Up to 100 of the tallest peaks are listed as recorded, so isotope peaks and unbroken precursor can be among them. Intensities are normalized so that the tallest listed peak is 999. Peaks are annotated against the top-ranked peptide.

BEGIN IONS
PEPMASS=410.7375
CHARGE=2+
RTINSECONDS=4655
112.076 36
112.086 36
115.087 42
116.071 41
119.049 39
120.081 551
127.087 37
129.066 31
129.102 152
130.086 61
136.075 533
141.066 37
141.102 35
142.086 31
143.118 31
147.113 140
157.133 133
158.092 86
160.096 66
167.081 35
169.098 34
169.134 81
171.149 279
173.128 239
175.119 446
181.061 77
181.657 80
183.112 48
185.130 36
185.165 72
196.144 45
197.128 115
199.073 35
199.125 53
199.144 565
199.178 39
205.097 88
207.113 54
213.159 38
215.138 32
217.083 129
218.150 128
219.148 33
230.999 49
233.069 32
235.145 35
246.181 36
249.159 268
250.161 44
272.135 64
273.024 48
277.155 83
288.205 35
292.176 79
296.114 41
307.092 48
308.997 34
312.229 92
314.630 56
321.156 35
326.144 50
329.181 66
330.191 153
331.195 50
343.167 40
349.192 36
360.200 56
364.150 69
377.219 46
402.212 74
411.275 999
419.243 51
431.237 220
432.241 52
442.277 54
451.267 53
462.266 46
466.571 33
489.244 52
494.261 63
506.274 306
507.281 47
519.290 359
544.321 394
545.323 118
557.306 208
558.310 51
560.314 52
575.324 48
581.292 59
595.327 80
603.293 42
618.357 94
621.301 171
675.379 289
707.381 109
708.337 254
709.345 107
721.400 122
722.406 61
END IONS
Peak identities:
| m/z | ion |
|---|---|
| 175.119 | y1 +R |
| 360.200 | y3 +AN |
| 431.237 | y4 +A |
| 544.321 | y5 +L |
| 707.381 | y6 +Y |
| 277.155 | b2 +LY |
| 158.092 | y1-NH3 |
| 272.135 | y2-NH3 |
| 249.159 | a2 |
| 112.086 | immonium R-NH3 |
| 136.075 | immonium Y |
| 250.161 | a2 iso1 |
| 432.241 | y4 iso1 |
| 545.323 | y5 iso1 |
Shortlist:
* LYLAANR, 0.95
Mods: none
Calculated mass: 819.4603 Da
Intensity explained: 22%
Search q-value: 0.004
From protein: Glutamate--cysteine ligase EgtA (egtA, P9WPK7)
Protein positions: 371-377

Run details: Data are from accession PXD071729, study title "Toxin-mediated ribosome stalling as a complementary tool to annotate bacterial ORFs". The material is from Mycobacterium tuberculosis H37Rv. Protein digestion was performed with trypsin. The mass spectrometer was Orbitrap Eclipse.